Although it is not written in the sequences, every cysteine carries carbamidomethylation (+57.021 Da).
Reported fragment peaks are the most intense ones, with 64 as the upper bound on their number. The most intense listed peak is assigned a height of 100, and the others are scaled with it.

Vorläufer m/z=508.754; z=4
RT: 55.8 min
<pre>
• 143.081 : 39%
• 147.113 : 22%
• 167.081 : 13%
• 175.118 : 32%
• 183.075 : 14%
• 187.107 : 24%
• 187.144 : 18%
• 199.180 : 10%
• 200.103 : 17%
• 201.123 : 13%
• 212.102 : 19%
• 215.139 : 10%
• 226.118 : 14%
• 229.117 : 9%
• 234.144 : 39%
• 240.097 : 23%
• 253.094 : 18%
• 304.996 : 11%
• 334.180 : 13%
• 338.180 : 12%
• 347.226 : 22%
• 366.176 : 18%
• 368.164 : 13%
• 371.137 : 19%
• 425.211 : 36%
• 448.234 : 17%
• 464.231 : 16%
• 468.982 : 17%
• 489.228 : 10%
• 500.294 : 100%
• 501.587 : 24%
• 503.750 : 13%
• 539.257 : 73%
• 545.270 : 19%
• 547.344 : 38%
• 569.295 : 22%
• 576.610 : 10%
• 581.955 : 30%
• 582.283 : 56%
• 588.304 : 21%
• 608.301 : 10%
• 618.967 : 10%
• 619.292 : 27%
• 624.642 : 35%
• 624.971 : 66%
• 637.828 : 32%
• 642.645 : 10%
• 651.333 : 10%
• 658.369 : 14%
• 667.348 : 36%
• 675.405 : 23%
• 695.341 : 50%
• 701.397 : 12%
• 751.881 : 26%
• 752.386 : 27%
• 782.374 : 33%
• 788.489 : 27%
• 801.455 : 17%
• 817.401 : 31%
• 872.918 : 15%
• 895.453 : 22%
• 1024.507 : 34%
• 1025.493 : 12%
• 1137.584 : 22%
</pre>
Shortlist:
- AAQQMLDHLELDKNSYR [almost certain, 99%]
PTMs: none; Formula: C86H138N26O29S; Intensity explained: 42%; Backbone bonds with an ion: 14 of 16; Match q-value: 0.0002; Residues the ladder does not order: none
Peak identities:
- 143.081: b2
- 175.118: y1
- 334.180: y5²⁺
- 338.180: y2
- 366.176: int LDH
- 425.211: y3
- 448.234: y7²⁺
- 501.587: y12³⁺
- 503.750: y8-H2O²⁺
- 539.257: y4
- 545.270: y13³⁺
- 569.295: y9²⁺
- 637.828: y10²⁺
- 667.348: y5
- 695.341: y11²⁺
- 751.881: y12²⁺
- 752.386: y12²⁺ isotope
- 782.374: y6
- 817.401: y13²⁺
- 872.918: y14-NH3²⁺
- 895.453: y7
- 1024.507: y8
- 1137.584: y9

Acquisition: The protein sample was treated with trypsin for digestion. Acquisition details: instrument Q Exactive HF-X, fragmentation HCD.